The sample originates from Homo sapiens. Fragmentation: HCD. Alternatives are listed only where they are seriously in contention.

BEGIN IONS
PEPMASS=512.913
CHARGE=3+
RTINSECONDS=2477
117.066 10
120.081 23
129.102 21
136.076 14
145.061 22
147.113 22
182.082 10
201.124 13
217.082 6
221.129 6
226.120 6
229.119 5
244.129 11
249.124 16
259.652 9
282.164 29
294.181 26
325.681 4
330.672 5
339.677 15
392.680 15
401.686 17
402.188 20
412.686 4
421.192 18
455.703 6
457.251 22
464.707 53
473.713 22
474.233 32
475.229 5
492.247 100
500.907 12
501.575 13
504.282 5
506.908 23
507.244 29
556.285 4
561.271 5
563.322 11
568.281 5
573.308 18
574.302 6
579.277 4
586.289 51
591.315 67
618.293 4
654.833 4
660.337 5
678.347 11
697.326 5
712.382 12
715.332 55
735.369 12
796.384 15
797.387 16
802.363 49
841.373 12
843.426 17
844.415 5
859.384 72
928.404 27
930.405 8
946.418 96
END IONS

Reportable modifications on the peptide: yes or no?
Modified: yes (deamidation on N1).

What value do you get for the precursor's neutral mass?
1535.717 Da [(m/z − 1.00728) × 3].

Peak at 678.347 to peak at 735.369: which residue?
Gap of 57.022 observed, consistent with residue mass 57.021 for glycine (G).

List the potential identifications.
N(deam)KTFVSGSEEYFK
Certainty: high, 99%

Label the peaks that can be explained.
y1 at 147.113, y2 at 294.181, y4 at 586.289, y5 at 715.332, y6 at 802.363, y6++ at 401.686, y7 at 859.384, y8 at 946.418, y8++ at 473.713, b2 at 244.129, b4 at 492.247, b5 at 591.315, b6 at 678.347, b6++ at 339.677, b7 at 735.369, y1-H2O at 129.102, y4-H2O at 568.281, y5-H2O at 697.326, y6-H2O++ at 392.680, y7-H2O at 841.373, y7-H2O++ at 421.192, y8-H2O at 928.404, y8-H2O++ at 464.707, b2-H2O at 226.120, b4-H2O at 474.233, b5-H2O at 573.308, b6-H2O at 660.337, b6-H2O++ at 330.672, a5 at 563.322, precursor-H2O+++ at 506.908, internal SG-CO at 117.066, internal SG at 145.061, internal SE at 217.082, internal TF-CO at 221.129, internal TF at 249.124, immonium F at 120.081, immonium Y at 136.076, precursor-H2O+++ M+1 at 507.244

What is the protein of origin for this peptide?
Sodium- and chloride-dependent glycine transporter 2 (SLC6A5, Q9Y345), residues 364 to 376.

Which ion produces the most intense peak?
The m/z 492.247 peak is b4, meaning the first 4 residues (NKTF), charge 1+.